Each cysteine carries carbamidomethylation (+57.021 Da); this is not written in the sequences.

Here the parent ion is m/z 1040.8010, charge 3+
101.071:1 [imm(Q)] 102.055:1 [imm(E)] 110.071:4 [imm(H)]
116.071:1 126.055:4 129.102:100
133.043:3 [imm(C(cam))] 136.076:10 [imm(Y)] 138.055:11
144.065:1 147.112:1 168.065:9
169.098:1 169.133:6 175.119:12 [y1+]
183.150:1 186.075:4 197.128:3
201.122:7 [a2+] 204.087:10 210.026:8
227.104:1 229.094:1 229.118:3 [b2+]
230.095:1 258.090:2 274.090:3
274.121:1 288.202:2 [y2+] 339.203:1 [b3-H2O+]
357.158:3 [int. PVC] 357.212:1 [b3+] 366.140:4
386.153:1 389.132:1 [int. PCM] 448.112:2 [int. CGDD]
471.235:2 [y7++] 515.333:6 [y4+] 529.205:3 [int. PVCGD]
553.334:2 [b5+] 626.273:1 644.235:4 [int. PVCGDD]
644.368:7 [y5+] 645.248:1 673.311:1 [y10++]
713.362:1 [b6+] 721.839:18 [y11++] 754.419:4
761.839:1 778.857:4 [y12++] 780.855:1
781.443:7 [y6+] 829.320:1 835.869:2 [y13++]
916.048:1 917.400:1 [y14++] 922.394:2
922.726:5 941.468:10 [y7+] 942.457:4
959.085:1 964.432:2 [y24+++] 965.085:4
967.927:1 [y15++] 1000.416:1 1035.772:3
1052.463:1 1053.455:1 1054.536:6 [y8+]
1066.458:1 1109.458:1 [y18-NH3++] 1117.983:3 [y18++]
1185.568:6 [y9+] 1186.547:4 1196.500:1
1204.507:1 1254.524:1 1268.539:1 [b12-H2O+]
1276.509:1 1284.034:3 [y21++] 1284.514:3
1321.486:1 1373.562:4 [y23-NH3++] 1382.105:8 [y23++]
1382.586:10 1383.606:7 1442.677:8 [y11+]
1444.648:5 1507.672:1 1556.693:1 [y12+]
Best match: DLKPVCGDDGQTYNNPCMLCHENLIR via the M+1 peak [90%]
Elemental formula: C128H203N39O44S4; Theoretical neutral mass: 3118.3729 Da; Observed mass: 3119.381 Da (M+1 peak); Residues whose order the peaks leave open: D1-L2, P4-V5, G7-D8, D9-Q11, N23-L24

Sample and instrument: Source organism: Homo sapiens. Proteolysis was carried out with trypsin. Method used for fragmentation: HCD.